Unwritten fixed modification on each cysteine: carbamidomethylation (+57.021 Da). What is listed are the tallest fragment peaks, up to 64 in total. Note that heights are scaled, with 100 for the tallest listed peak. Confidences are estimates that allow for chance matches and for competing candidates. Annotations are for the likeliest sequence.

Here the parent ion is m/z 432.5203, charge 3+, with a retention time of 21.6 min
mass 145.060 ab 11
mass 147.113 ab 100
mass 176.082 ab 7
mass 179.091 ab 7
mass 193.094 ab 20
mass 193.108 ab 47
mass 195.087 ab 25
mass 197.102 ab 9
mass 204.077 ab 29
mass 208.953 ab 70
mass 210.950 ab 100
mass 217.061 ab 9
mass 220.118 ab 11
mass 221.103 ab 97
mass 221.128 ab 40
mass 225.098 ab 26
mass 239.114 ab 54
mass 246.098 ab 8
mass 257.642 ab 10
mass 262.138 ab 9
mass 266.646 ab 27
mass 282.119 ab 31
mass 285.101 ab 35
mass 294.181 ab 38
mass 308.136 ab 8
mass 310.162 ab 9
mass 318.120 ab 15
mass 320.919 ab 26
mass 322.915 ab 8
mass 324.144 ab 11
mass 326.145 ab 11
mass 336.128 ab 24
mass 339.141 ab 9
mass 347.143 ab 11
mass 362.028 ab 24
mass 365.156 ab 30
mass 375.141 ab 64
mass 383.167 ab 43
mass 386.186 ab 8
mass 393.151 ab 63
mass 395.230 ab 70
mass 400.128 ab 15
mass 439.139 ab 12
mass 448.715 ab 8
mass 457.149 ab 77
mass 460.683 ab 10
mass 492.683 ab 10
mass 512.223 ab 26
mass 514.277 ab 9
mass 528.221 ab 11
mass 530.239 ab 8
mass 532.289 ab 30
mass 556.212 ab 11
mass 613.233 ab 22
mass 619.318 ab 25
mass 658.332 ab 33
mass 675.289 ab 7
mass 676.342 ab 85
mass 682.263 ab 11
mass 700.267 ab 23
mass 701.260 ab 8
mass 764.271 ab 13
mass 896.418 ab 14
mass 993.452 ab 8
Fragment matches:
147.113,y1
294.181,y2
395.230,y3
532.289,y4
266.646,y4^2
619.318,y5
310.162,y5^2
676.342,y6
896.418,y8
448.715,y8^2
285.101,b2
400.128,b3
457.149,b4
764.271,b7
514.277,y4-H2O
257.642,y4-H2O^2
658.332,y6-H2O
993.452,y9-H2O
221.103,b2-CH4SO
336.128,b3-CH4SO
393.151,b4-CH4SO
439.139,b4-H2O
556.212,b5-CH4SO
613.233,b6-CH4SO
700.267,b7-CH4SO
492.683,b9-H2O^2
282.119,int GSH
308.136,int SHT-H2O
326.145,int SHT
383.167,int GSHT
Candidates:
1) HM[Oxidation]N[Deamidated]GYGSHTFK, high
Molecular formula: C56H78N16O18S
Monoisotopic mass: 1294.5401 Da
Error: -0.8 ppm
Explained intensity: 56%
Order not shown by the fragments: H1-M2

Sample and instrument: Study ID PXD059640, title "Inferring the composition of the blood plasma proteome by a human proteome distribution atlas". The sample comes from Homo sapiens. Proteolysis: trypsin. Setup: Q Exactive, HCD.